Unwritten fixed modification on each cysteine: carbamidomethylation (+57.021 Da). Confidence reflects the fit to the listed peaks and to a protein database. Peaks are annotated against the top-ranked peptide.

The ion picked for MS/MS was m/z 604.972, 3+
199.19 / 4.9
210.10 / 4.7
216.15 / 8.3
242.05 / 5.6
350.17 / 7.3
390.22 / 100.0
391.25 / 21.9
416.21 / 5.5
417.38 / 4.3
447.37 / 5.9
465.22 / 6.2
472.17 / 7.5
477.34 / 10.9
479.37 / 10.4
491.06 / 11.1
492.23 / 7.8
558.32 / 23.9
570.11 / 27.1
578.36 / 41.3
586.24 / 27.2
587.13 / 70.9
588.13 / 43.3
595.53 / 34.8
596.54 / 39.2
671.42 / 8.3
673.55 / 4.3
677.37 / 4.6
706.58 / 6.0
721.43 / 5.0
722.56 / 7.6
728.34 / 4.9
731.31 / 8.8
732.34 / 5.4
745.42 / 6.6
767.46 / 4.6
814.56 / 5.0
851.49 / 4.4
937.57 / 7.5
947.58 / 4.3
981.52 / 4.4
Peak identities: 722.56 y6 | 851.49 y7 +E | 728.34 y12 2+ | 558.32 b5 | 671.42 b6 +I
Putative peptide: LEDVTIYQEGYIQNK (prob. 0.90)
Explained intensity: 8%
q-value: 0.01
Taxon: Saccharomyces cerevisiae
Order not shown by the fragments: L1-D3, V4-T5, Y7-Q8, G10-K15

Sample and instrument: The biological source of the sample is Saccharomyces cerevisiae. The proteins were cleaved with trypsin. Acquisition was done on Orbitrap Fusion. Fragment masses are of low resolution, good to about 0.5 m/z.